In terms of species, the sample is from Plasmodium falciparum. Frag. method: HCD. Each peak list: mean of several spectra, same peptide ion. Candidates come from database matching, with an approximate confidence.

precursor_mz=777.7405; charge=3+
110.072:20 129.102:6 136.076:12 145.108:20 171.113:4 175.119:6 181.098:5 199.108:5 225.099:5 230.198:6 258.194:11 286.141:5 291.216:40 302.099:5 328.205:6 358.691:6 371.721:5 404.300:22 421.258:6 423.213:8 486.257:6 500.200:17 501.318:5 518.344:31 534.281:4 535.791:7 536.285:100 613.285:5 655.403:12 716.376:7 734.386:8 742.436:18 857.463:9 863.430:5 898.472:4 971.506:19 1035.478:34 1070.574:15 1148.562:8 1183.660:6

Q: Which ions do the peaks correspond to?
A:
ion	m/z
imm H	110.072
imm Y	136.076
whole tag	145.108
int(PT-CO)	171.113
int(PT-H2O)	181.098
int(PT)	199.108
int(SH)	225.099
a1	230.198
b1	258.194
int(GDI)	286.141
y1	291.216
int(EGD)	302.099
y4^2+	328.205
y5^2+	371.721
y2	404.300
b2	421.258
y7^2+	486.257
int(PTEGD)	500.200
y3-NH3	501.318
y3	518.344
y8^2+	535.791
b3	536.285
int(PTEGDI)	613.285
y4	655.403
b5-H2O	716.376
b5	734.386
y5	742.436
y6	857.463
b6	863.430
y15^2+	898.472
y7	971.506
b8	1035.478
y8	1070.574
b9	1148.562
y9	1183.660

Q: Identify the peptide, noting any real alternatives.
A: (itraq4)-LYDPTEGDIIVNDSHNLK(itraq4)
Confidence in the match: secure
Other possibilities: none in contention

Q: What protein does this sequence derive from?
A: Multidrug resistance protein 1 (PF3D7_0523000, Q7K6A5), residues 429 to 446.

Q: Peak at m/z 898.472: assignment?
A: Peak m/z 898.472 -> y15^2+: the last 15 residues (PTEGDIIVNDSHNLK), charge 2+.

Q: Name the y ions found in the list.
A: y1, y2, y3, y4, y5, y6, y7, y8, y9 and y15.

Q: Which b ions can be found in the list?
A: b1, b2, b3, b5, b6, b8 and b9.